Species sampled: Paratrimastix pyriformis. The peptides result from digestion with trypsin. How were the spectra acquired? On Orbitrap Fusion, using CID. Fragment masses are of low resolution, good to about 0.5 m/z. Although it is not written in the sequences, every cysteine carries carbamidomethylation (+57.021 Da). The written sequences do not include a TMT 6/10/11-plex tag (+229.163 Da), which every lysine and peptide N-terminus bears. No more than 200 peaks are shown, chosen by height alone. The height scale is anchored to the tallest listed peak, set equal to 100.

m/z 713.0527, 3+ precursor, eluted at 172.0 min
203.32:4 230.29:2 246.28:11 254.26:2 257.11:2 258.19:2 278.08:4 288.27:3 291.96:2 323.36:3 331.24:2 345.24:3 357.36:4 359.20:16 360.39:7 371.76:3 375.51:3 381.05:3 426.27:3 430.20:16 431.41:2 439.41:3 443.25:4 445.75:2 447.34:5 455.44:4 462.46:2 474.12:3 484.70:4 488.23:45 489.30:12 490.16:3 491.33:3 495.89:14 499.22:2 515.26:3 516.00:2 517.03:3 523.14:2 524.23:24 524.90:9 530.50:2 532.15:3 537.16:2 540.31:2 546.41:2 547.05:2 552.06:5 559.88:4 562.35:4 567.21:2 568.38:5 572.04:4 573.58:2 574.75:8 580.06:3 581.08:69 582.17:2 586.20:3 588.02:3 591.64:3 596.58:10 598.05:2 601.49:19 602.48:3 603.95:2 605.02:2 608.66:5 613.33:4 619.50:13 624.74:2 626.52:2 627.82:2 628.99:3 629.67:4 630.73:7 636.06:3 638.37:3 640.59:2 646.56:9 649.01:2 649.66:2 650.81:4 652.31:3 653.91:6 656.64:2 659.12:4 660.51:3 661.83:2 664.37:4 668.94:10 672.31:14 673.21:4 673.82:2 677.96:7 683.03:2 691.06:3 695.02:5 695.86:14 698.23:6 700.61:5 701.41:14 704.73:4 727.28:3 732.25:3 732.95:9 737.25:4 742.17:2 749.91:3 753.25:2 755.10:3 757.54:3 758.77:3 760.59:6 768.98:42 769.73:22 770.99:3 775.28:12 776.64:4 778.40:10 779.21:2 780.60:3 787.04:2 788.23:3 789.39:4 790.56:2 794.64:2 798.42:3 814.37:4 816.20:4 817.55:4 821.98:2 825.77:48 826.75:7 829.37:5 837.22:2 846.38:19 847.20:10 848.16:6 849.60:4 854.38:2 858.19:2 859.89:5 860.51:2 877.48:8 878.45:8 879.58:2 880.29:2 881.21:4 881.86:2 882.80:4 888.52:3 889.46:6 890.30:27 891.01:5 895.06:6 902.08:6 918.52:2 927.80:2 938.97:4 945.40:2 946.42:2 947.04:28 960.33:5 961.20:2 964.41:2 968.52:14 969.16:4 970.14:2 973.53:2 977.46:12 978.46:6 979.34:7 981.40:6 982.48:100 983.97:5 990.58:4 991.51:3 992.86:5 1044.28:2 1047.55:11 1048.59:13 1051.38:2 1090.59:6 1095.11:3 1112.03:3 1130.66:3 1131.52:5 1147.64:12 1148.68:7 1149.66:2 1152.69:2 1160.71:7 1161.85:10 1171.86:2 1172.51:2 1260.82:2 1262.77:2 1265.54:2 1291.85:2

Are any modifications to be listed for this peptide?
Negative.

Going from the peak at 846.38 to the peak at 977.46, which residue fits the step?
For a gap of 131.08, the match is methionine (M), with residue mass 131.04.

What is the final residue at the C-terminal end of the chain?
Arginine, i.e. R.

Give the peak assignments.
246.28 is y2; 359.20 is y3; 488.23 is y4; 495.89 is b7(2+); 524.23 is b8(2+); 574.75 is y10(2+); 581.08 is b9(2+); 646.56 is b10(2+); 768.98 is b12(2+); 778.40 is b5; 779.21 is b5 13C; 825.77 is b13(2+); 846.38 is y7; 847.20 is y7 13C; 877.48 is b6; 890.30 is b14(2+); 977.46 is y8; 978.46 is y8 13C; 982.48 is b16(2+); 990.58 is b7; 1047.55 is b8; 1090.59 is y9; 1147.64 is y10; 1148.68 is y10 13C; 1160.71 is b9

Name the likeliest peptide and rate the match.
TMQTSVLGIMNMLELAR [99%]

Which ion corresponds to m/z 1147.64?
The ion at m/z 1147.64 is y10, corresponding to the last 10 residues (GIMNMLELAR), charge 1+.

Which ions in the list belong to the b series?
b5, b6, b7, b8, b9, b10, b12, b13, b14 and b16.

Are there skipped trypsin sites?
Count: 0.